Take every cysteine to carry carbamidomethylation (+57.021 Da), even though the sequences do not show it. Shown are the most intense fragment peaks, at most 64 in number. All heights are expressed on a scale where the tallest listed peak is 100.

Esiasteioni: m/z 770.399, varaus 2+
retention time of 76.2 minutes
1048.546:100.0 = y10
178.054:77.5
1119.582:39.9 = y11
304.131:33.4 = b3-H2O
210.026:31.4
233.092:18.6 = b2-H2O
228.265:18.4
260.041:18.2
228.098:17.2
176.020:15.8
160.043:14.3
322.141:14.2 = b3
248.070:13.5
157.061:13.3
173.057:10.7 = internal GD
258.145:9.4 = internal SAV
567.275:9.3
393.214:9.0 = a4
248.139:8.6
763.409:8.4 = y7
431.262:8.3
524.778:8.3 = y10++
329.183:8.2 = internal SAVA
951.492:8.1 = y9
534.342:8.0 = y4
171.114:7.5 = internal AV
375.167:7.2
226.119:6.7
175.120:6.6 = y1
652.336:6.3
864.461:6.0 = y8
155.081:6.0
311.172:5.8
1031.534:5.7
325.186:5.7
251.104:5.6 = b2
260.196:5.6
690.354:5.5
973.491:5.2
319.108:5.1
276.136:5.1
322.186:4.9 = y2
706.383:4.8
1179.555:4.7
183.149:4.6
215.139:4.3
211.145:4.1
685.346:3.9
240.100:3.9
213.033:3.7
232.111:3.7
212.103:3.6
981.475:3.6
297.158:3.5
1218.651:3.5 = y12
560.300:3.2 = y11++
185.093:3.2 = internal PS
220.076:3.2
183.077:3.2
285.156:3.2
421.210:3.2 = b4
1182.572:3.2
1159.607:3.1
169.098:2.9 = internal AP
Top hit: YSAVAPSTGGDVIFR
Estimated probability: 99%
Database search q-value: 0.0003
Neutral mass: 1538.783 Da
Order taken from the database: Y1-S2, G9-D11, V12-I13

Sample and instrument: The sample was prepared from Temnothorax nylanderi. Haemolymph in ammonium bicarbonate, reduced (DTT), alkylated (iodoacetamide), LysC/trypsin digested, C18 StageTip; nanoLC 50 cm C18, 90 min gradient, Orbitrap Exploris 480 Top20 DDA with HCD. The digestion used trypsin. Fragmentation = HCD.